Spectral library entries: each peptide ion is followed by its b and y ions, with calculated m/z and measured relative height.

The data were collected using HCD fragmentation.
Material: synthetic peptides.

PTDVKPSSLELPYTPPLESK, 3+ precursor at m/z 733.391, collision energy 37
147.11 <10> "y1"
199.11 <15> "b2"
234.14 <8> "y2"
314.13 <21> "b3"
335.69 <3> "y6^2"
413.20 <21> "b4"
516.27 <4> "y9^2"
527.77 <3> "b10^2"
541.30 <8> "b5"
573.32 <19> "y5"
670.38 <100> "y6"
771.42 <33> "y7"
934.49 <8> "y8"
1031.54 <23> "y9"
1054.54 <14> "b10"
1167.63 <5> "b11"

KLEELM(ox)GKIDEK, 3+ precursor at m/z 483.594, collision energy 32
147.11 <54> "y1"
242.19 <10> "b2"
250.64 <1> "b4^2"
252.64 <1> "y4^2"
276.16 <100> "y2"
316.68 <1> "y5^2"
345.20 <4> "y6^2"
371.23 <6> "b3"
380.70 <1> "b6^2"
391.18 <20> "y3"
409.21 <2> "b7^2"
418.71 <6> "y7^2"
473.26 <3> "b8^2"
475.25 <14> "y8^2"
500.27 <14> "b4"
504.27 <23> "y4"
529.80 <7> "b9^2"
539.78 <9> "y9^2"
587.31 <35> "b10^2"
604.30 <23> "y10^2"
613.36 <21> "b5"
651.83 <4> "b11^2"
660.84 <28> "y11^2"
689.38 <32> "y6"
760.39 <4> "b6"
817.41 <7> "b7"
836.42 <11> "y7"
945.51 <2> "b8"
949.50 <6> "y8"
1078.54 <4> "y9"
1207.59 <1> "y10"

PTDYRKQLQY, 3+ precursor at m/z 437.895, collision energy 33
182.08 <100> "y1"
199.11 <15> "b2"
310.14 <29> "y2"
314.13 <17> "b3"
340.19 <8> "y5^2"
381.20 <5> "b6^2"
418.24 <5> "y6^2"
423.22 <7> "y3"
445.23 <37> "b7^2"
499.77 <12> "y7^2"
501.77 <8> "b8^2"
551.28 <6> "y4"
557.29 <14> "y8^2"
565.80 <9> "b9^2"
607.81 <18> "y9^2"
761.39 <4> "b6"
889.45 <5> "b7"

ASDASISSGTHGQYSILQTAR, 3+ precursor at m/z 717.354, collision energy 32
159.08 <26> "b2"
175.12 <16> "y1"
246.16 <5> "y2"
274.10 <65> "b3"
345.14 <17> "b4"
347.20 <12> "y3"
432.17 <10> "b5"
475.26 <18> "y4"
476.27 <5> "y8^2"
545.26 <3> "b6"
588.35 <21> "y5"
637.34 <33> "y11^2"
687.86 <5> "y12^2"
701.43 <11> "y6"
716.37 <14> "y13^2"
759.89 <33> "y14^2"
788.46 <22> "y7"
803.40 <100> "y15^2"
859.94 <43> "y16^2"
903.46 <61> "y17^2"
938.98 <22> "y18^2"
951.53 <20> "y8"
996.49 <20> "y19^2"
1040.01 <4> "y20^2"
1079.58 <12> "y9"
1136.61 <42> "y10"
1273.66 <11> "y11"
1431.73 <3> "y13"